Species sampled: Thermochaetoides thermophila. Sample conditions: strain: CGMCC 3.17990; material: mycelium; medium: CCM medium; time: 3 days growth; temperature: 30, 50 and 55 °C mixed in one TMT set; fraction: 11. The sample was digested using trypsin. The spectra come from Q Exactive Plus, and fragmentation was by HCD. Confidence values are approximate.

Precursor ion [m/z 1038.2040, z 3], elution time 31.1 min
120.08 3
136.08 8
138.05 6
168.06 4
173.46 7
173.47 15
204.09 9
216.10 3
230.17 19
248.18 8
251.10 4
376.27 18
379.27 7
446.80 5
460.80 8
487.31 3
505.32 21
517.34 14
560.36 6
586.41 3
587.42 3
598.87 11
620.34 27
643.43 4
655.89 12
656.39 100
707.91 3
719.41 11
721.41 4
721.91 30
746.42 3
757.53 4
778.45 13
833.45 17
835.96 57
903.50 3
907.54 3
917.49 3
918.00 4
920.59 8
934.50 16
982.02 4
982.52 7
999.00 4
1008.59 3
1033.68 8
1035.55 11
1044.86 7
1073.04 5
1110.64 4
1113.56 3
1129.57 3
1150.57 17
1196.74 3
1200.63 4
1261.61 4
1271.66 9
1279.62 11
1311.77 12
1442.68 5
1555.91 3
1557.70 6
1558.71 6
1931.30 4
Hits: {"[TMT6plex]-K[TMT6plex]VAYLYDMIDYQ[Deamidated]DTTNVDEK[TMT6plex]": "near certain"}
Formula: C131[13C]12H221N26[15N]3O45S | Monoisotopic mass: 3111.5931 Da | Precursor error: -0.9 ppm | Cleavages seen: 18 of 19 | Residues whose order the peaks leave open: V2-A3
Peak annotations: immonium Y = 136.08; int. TN = 216.10; cleaved tag = 230.17; y_1+ = 376.27; b_3++ = 379.27; b_4++ = 460.80; y_2-H2O+ = 487.31; y_2+ = 505.32; b_5++ = 517.34; b_1+ = 587.42; b_6++ = 598.87; y_3+ = 620.34; b_7++ = 656.39; y_4+ = 719.41; b_8++ = 721.91; b_3+ = 757.53; b_9++ = 778.45; y_5+ = 833.45; b_10++ = 835.96; b_11++ = 917.49; b_11++ 13C = 918.00; b_4+ = 920.59; y_6+ = 934.50; b_12++ = 982.02; b_12++ 13C = 982.52; b_5+ = 1033.68; y_7+ = 1035.55; y_8+ = 1150.57; b_6+ = 1196.74; y_9-H2O+ = 1261.61; y_9+ = 1279.62; b_7+ = 1311.77; y_10+ = 1442.68; y_11+ = 1557.70; y_11+ 13C = 1558.71